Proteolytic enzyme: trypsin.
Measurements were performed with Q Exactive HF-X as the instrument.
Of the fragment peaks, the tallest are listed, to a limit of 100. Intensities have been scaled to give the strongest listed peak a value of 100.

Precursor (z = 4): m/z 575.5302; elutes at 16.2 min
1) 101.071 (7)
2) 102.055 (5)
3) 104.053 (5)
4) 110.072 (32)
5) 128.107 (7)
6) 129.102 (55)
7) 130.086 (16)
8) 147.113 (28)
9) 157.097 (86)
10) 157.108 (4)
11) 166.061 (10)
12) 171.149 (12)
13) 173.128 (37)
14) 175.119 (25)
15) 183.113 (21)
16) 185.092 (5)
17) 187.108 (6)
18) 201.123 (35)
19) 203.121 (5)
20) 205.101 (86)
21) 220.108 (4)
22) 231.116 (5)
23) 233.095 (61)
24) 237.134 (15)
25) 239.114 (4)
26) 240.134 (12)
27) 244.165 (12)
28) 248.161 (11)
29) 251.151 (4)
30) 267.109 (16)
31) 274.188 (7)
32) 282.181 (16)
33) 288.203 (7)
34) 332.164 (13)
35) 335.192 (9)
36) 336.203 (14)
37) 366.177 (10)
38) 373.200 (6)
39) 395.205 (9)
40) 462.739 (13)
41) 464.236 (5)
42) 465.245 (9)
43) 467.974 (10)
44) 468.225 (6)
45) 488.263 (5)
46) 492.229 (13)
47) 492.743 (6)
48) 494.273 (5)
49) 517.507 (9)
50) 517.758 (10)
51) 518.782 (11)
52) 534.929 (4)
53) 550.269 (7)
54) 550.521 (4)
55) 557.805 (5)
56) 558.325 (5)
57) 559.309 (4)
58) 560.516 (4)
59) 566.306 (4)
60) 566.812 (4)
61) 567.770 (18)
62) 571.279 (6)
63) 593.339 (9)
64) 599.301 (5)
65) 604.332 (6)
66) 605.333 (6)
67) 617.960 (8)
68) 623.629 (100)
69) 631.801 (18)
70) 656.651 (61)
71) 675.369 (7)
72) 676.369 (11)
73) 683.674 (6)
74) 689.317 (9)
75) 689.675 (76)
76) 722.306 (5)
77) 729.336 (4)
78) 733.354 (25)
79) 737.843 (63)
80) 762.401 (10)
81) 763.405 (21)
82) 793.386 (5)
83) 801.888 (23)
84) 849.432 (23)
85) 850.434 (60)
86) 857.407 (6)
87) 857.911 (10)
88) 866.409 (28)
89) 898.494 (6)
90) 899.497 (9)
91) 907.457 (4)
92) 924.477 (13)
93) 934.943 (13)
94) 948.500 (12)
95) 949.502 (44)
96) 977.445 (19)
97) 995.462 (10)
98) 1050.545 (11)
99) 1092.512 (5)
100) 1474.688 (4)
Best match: TMVVHEKPDDLGRGGNEESTK (99%)
Mods: none
Monoisotopic mass: 2298.0910 Da
Error: +0.3 ppm
Intensity explained: 57%
Cleavages seen: 13 of 20
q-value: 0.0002
Explained peaks: [(102.055, "imm E"), (104.053, "imm M"), (110.072, "imm H"), (129.102, "y1-H2O"), (130.086, "y1-NH3"), (147.113, "y1"), (203.121, "MV-CO internal"), (205.101, "a2"), (231.116, "MV internal"), (233.095, "b2"), (237.134, "VH internal"), (239.114, "HE-CO internal"), (248.161, "y2"), (267.109, "HE internal"), (332.164, "b3"), (335.192, "y3"), (336.203, "VVH internal"), (366.177, "VHE internal"), (395.205, "HEK internal"), (464.236, "y4"), (465.245, "VVHE internal"), (492.229, "y14 3+"), (492.743, "y18 4+"), (494.273, "VHEK internal"), (517.507, "y19 4+"), (517.758, "y19 4+ M+1"), (534.929, "y15 3+"), (550.269, "y20 4+"), (550.521, "y20 4+ M+1"), (567.770, "b10-H2O 2+"), (571.279, "precursor-NH3 4+"), (623.629, "y17 3+"), (631.801, "y12 2+"), (656.651, "y18 3+"), (689.317, "y13 2+"), (689.675, "y19 3+"), (729.336, "y14-NH3 2+"), (733.354, "y20 3+"), (737.843, "y14 2+"), (793.386, "y15-NH3 2+"), (801.888, "y15 2+"), (857.407, "y16-H2O 2+"), (857.911, "y16-H2O 2+ M+1"), (866.409, "y16 2+"), (934.943, "y17 2+"), (1474.688, "y14")]